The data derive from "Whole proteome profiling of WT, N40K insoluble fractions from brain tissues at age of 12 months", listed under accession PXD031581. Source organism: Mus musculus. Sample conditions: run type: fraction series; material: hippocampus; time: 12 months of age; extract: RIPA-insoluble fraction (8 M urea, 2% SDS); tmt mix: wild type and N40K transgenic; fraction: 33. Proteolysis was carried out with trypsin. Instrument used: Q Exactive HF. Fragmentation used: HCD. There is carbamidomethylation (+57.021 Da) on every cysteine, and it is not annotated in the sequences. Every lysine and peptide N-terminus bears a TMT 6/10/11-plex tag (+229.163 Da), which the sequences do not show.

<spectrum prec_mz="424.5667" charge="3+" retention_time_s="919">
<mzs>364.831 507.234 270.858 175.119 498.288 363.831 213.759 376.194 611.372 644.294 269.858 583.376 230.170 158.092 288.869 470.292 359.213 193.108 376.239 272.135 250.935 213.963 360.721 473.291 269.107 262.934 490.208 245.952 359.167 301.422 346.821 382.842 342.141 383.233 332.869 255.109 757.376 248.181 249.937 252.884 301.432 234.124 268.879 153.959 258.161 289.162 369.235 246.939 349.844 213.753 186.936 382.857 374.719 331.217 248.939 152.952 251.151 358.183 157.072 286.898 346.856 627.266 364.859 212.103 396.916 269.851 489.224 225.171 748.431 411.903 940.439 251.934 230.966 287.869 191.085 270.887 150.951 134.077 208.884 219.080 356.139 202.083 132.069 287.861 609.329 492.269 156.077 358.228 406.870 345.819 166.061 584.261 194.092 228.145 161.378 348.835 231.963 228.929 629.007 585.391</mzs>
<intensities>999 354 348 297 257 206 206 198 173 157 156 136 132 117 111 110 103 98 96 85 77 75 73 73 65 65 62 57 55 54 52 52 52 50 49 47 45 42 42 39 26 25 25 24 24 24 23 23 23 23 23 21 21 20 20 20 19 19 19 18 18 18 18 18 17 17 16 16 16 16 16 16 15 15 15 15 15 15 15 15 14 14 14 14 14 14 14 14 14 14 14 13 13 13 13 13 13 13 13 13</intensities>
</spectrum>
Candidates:
1) ERLHMSNR	0.99
PTMs: only the fixed ones
Elemental formula: C49[13C]4H91N18[15N]O15S
Precursor mass error: +1.2 ppm
Bond coverage: 7 of 7
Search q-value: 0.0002
Protein match: Ras/Rap GTPase-activating protein SynGAP (Syngap1, F6SEU4)
Location: 1204-1211
Precursor neutral mass: 1270.678 Da
Order not shown by the fragments: none
Ions assigned:
mz,ion
175.119,y1 +R
289.162,y2 +N
376.194,y3 +S
507.234,y4 +M
644.294,y5 +H
757.376,y6 +L
359.213,b1 +E
258.161,b2++ +R
383.233,b4++ +LH
492.269,b6++ +MS
158.092,y1-NH3
272.135,y2-NH3
358.183,y3-H2O
359.167,y3-NH3
489.224,y4-H2O
490.208,y4-NH3
627.266,y5-NH3
498.288,b2-NH3
611.372,b3-NH3
748.431,b4-NH3
374.719,b4-NH3++
331.217,a1
356.139,internal HMS
230.170,intact tag